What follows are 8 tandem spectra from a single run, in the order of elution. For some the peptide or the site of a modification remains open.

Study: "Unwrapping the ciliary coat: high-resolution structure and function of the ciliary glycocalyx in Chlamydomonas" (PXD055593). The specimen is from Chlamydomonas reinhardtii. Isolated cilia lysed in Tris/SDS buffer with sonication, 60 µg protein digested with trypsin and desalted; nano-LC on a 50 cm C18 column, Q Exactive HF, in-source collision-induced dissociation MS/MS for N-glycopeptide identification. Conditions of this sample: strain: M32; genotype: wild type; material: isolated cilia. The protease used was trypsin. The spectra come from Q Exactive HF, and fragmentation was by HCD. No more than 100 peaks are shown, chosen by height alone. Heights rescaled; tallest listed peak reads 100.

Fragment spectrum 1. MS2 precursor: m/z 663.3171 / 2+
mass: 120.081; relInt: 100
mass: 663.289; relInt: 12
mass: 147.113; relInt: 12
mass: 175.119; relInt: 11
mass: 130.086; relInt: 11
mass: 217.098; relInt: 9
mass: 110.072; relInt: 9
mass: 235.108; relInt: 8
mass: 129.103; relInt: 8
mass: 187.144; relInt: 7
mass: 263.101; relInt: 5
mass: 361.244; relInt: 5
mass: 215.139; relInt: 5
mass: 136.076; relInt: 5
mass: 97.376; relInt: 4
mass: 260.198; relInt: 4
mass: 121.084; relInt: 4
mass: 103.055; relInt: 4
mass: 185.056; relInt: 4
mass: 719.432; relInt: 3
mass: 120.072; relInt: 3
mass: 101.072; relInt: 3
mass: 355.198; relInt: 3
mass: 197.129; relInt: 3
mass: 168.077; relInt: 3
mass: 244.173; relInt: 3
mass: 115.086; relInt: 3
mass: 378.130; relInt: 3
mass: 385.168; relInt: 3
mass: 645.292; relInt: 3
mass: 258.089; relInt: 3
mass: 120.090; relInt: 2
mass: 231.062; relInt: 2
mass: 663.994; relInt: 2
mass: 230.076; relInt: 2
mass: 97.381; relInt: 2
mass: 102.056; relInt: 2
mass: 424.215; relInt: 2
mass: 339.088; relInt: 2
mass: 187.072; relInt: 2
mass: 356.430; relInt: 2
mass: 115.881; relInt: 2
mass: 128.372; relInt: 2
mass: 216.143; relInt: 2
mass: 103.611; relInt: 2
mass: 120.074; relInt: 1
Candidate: FDDDNSGTITIK - confident, 99%
Mods: none | Calculated monoisotopic mass: 1324.6147 Da | Stretches of unproven order: F1-D2, D4-N5, S6-I9
What each peak is:
120.081	imm F
121.084	imm F isotope
129.103	y1-H2O
130.086	y1-NH3
147.113	y1
187.144	internal TI-CO
197.129	internal TI-H2O
215.139	internal TI
216.143	internal TI isotope
230.076	internal DN
231.062	internal DD
235.108	a2
260.198	y2
263.101	b2
361.244	y3
378.130	b3
719.432	y7

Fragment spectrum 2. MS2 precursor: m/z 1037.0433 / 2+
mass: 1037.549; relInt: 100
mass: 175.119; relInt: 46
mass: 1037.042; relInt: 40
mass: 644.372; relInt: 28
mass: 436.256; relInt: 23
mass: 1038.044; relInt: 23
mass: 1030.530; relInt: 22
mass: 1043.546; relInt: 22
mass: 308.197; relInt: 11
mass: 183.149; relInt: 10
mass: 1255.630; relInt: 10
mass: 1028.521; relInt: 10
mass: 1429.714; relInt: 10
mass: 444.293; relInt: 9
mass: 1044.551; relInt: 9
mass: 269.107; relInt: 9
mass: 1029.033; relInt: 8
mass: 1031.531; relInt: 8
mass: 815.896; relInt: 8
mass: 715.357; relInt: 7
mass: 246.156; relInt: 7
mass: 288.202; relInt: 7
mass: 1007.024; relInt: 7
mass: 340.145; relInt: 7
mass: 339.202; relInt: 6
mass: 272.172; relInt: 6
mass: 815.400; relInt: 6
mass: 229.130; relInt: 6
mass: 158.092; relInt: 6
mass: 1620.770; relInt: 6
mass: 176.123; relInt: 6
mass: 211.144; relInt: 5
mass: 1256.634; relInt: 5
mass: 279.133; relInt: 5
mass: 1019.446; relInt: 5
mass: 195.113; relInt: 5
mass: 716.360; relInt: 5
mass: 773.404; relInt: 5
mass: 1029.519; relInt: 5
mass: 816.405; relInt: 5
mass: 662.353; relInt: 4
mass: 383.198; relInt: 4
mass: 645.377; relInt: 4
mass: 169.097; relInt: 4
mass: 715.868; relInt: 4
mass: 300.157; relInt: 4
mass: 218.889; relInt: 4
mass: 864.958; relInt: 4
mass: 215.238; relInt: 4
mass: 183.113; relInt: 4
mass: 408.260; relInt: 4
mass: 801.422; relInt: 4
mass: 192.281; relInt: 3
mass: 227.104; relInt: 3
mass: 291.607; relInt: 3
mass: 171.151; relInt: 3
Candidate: PPIQPERPDGNLDAEVVAR - confident, 99%
Mods: none | Calculated monoisotopic mass: 2072.0651 Da | Stretches of unproven order: P5-E6, P8-D9, G10-D13, A14-E15
What each peak is:
158.092	y1-NH3
175.119	y1
176.123	y1 isotope
183.149	internal PI-CO
195.113	b2
211.144	internal PI
227.104	internal PE
229.130	y2-NH3
246.156	y2
300.157	internal LDA
308.197	b3
339.202	internal PIQ
408.260	a4
436.256	b4
444.293	y4
644.372	y6
645.377	y6 isotope
662.353	b6
715.357	b13++
801.422	b7-NH3
815.400	b15++
815.896	b15++ isotope
816.405	b15++ 2nd isotope
1028.521	prec-NH3++
1030.530	b9
1031.531	b9 isotope
1037.042	prec++
1043.546	y10
1044.551	y10 isotope
1255.630	y12
1256.634	y12 isotope
1429.714	b13

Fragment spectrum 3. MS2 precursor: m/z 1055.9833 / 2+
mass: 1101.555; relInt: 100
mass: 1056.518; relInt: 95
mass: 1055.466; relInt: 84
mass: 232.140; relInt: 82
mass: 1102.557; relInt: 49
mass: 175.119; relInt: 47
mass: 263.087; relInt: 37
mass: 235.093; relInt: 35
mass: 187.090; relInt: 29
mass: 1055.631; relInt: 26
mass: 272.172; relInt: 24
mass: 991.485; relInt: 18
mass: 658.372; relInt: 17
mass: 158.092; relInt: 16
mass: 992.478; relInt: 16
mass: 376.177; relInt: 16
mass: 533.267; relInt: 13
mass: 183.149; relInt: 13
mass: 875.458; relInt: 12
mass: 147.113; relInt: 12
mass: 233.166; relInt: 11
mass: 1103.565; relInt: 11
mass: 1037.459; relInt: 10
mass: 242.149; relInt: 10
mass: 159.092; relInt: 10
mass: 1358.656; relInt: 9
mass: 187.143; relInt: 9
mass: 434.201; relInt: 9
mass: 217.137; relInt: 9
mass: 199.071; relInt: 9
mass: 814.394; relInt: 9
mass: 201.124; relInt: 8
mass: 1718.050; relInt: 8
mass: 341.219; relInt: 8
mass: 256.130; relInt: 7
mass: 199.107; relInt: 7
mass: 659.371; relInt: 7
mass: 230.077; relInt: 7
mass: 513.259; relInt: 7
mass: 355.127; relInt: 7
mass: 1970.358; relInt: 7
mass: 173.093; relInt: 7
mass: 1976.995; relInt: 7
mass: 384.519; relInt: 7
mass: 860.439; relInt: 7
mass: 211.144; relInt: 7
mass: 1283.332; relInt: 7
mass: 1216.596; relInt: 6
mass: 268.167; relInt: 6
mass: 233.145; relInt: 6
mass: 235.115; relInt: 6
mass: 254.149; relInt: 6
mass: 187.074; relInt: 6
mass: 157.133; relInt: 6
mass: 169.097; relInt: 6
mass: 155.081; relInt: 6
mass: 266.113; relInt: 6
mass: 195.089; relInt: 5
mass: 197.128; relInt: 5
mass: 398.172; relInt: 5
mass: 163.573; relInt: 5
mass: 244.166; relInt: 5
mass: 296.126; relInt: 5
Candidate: MMLFDN[Deamidated]AADPETGAIVSDGR - possible, 50% / MMLFDNAADPETGAIVSDGR at M+1 - possible, 40%
What each peak is under the best match:
158.092	y1-NH3
175.119	y1
232.140	y2
233.145	y2 isotope
235.093	a2
242.149	internal GAI
263.087	b2
341.219	internal GAIV
376.177	b3
434.201	y4
533.267	y5
875.458	y9
1101.555	y11
1102.557	y11 isotope
1103.565	y11 2nd isotope
1216.596	y12
1358.656	y14

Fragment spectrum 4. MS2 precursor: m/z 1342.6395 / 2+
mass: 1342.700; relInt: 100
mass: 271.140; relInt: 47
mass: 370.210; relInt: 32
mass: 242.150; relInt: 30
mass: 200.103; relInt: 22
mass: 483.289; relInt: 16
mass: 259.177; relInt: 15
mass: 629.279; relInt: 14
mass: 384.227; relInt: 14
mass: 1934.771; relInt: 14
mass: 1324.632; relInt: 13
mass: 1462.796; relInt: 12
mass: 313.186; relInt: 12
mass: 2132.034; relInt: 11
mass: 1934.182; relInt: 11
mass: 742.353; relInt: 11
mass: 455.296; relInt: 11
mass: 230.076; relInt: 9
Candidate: unknown

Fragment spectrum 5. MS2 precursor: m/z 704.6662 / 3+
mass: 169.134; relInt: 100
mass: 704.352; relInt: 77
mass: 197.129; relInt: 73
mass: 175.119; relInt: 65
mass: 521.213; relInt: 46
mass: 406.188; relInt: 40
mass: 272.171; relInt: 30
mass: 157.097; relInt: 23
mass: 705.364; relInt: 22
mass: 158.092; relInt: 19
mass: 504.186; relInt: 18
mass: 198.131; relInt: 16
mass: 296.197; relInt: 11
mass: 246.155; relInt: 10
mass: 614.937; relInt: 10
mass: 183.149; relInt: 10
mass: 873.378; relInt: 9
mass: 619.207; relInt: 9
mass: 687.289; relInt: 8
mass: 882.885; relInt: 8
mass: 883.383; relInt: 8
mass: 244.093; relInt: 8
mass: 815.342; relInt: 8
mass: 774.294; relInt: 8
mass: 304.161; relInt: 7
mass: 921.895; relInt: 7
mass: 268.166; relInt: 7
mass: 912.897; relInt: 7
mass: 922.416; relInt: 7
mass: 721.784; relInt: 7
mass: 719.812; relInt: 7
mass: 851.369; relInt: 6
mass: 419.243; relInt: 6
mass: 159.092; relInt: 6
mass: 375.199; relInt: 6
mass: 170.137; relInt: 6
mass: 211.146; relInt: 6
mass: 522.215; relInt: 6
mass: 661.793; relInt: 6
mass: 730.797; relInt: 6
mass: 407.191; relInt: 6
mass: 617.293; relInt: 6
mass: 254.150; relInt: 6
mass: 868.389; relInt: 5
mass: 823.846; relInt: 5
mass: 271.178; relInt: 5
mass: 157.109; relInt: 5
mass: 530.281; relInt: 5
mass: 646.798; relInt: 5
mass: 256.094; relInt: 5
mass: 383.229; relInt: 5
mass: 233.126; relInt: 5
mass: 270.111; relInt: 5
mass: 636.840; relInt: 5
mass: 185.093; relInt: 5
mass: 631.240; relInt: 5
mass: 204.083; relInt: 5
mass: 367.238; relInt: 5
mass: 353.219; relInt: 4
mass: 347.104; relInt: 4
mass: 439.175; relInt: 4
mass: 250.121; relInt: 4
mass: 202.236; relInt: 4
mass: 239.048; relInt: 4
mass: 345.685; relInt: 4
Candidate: VGLPVVSSIPAPYSADDC[Carbamidomethyl]AR, carrying a calcium ion in place of two protons (+37.947 Da) at an undetermined site - probable, 90%
What each peak is:
157.097	b2
157.109	y1-H2O
158.092	y1-NH3
169.134	internal PV-CO
170.137	internal PV-CO isotope
175.119	y1
183.149	internal LP-CO
197.129	internal PV
198.131	internal PV isotope
211.146	internal LP
246.155	y2
268.166	internal GLP
296.197	internal PVV
347.104	internal DC[Carbamidomethyl]A
367.238	b4
383.229	internal PVVS
406.188	y3
407.191	y3 isotope
504.186	y4-NH3
521.213	y4
522.215	y4 isotope
614.937	y17+++
687.289	y12++
721.784	y13-H2O++
730.797	y13++
774.294	y14++
815.342	y15-NH3++
823.846	y15++
873.378	y16++
912.897	y17-H2O++
921.895	y17++

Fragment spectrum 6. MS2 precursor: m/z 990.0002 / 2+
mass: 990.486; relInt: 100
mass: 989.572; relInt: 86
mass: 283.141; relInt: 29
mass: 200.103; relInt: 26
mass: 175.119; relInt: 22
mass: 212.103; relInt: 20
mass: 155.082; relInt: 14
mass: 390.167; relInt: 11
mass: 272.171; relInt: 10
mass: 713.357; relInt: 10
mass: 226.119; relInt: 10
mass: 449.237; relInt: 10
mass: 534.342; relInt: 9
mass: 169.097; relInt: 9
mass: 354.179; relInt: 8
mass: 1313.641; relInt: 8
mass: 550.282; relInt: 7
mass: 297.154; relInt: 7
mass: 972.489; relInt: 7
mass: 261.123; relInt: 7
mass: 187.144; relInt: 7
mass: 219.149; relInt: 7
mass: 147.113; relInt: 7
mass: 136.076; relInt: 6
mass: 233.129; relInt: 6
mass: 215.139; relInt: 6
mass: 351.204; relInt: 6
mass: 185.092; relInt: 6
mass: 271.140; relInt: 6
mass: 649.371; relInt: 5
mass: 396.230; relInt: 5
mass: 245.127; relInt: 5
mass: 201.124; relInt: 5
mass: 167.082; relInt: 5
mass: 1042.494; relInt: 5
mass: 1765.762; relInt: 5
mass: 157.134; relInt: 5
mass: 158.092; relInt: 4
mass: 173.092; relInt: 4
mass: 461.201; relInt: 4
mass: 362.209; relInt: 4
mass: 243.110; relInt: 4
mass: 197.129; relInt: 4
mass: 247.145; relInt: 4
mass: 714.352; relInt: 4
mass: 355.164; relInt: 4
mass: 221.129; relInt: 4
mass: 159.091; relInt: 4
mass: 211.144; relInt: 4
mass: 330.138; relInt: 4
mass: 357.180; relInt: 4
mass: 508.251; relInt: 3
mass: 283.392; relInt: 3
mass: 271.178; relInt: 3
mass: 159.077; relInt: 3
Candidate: GAAAPNAIASLSNQYTSGGTK - probable, 90%
Mods: none | Calculated monoisotopic mass: 1977.9756 Da | Stretches of unproven order: G1-A3, P5-I8, A9-L11, S12-Q14, G18-T20
What each peak is:
136.076	imm Y
147.113	y1
200.103	b3
271.140	b4
283.141	internal APN
354.179	internal AAPN
362.209	y4
449.237	y5
550.282	y6
713.357	y7
1042.494	y10
1313.641	y13

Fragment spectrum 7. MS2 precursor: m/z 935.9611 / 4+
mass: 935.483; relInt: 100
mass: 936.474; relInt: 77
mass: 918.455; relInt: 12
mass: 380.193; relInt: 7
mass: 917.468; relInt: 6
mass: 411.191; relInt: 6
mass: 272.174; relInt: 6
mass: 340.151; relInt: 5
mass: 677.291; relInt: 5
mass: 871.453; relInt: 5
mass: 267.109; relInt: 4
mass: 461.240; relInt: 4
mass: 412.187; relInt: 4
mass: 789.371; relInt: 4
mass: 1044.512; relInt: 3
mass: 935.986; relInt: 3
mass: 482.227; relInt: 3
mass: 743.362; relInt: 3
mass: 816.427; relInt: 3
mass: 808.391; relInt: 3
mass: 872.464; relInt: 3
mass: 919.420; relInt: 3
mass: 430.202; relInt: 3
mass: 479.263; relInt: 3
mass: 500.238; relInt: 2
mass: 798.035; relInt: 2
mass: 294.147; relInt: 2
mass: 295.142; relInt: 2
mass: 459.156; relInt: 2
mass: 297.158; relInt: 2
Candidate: EHLVEDLETGSSPNEFHAYTIALEQLNQINAEK at M+1 - possible, 45% / EHLVEDLETGSSPN[Deamidated]EFHAYTIALEQLNQINAEK - unlikely, 10%
What each peak is under the best match:
267.109	b2
380.193	b3
461.240	y4
479.263	b4
816.427	y7

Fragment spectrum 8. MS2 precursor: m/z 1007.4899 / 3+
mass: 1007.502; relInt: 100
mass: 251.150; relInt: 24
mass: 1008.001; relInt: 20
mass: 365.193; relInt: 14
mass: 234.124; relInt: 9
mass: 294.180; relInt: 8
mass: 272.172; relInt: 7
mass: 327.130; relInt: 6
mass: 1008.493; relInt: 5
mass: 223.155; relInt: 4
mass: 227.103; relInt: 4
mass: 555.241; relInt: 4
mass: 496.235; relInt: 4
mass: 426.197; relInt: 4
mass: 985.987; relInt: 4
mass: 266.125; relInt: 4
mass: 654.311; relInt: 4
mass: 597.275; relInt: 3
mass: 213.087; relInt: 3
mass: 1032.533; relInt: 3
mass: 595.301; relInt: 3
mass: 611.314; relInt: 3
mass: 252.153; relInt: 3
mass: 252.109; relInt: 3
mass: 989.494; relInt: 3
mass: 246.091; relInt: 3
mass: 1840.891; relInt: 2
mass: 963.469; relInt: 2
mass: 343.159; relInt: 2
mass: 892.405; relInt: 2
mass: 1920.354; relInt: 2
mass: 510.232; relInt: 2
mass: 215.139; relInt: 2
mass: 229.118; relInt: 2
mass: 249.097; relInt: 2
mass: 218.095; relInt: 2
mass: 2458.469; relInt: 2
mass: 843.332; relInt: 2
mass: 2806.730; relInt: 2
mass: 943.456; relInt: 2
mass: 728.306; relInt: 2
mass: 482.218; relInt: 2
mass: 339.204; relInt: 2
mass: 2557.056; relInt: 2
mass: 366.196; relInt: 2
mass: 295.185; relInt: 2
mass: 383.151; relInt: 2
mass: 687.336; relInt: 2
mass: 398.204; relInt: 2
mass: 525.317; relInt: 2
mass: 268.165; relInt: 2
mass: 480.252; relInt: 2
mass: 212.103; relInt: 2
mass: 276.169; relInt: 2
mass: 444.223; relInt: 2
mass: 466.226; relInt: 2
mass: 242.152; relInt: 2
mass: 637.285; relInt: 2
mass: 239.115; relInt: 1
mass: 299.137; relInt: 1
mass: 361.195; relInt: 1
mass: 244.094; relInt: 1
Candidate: LHNMVPDNVEVIHQIATTYDMMGDFK at M+2 - probable, 85%
Mods: none | Calculated monoisotopic mass: 3017.4085 Da | Stretches of unproven order: L1-H2, P6-Y19, G23-D24, F25-K26
What each peak is:
223.155	a2
251.150	b2
252.153	b2 isotope
276.169	y2-H2O
294.180	y2
295.185	y2 isotope
299.137	y5++
327.130	internal PDN
343.159	internal NVE
365.193	b3
366.196	b3 isotope
383.151	internal HNM
426.197	internal VPDN
466.226	y4
482.218	internal HNMV
496.235	b4
555.241	internal PDNVE
595.301	b5
597.275	y5
654.311	internal PDNVEV
728.306	y6
843.332	y7